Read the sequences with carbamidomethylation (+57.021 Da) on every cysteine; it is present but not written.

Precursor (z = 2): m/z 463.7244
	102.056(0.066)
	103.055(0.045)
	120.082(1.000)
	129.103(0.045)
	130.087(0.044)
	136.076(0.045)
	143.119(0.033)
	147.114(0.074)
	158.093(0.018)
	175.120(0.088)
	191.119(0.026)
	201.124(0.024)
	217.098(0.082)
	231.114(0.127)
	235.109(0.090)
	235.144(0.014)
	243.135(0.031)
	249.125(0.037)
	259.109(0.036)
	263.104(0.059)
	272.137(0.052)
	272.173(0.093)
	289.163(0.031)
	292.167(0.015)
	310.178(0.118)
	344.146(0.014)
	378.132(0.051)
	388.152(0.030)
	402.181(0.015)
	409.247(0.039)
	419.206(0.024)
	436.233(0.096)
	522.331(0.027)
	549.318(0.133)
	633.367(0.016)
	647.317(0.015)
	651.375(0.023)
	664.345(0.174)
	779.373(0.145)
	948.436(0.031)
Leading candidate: FDDLFNR
Reliability: confident
Alternatives: n/a
Chemical formula: C42H59N11O13; Calculated monoisotopic mass: 925.4294 Da; Precursor mass error: +5.2 ppm; Share of listed intensity explained: 64%; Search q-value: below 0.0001
Ion assignments: 120.082 = imm(F) | 158.093 = y1-NH3 | 175.120 = y1 | 235.109 = a2 | 263.104 = b2 | 272.137 = y2-NH3 | 289.163 = y2 | 344.146 = DDL internal | 378.132 = b3 | 419.206 = y3-NH3 | 436.233 = y3 | 549.318 = y4 | 647.317 = y5-NH3 | 664.345 = y5 | 779.373 = y6

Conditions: Sampled organism(s): Candida albicans. The sample: material: isolated mitochondria; extract: FASP trypsin digest. The peptides result from digestion with trypsin. Acquisition: HCD on LTQ Orbitrap Elite.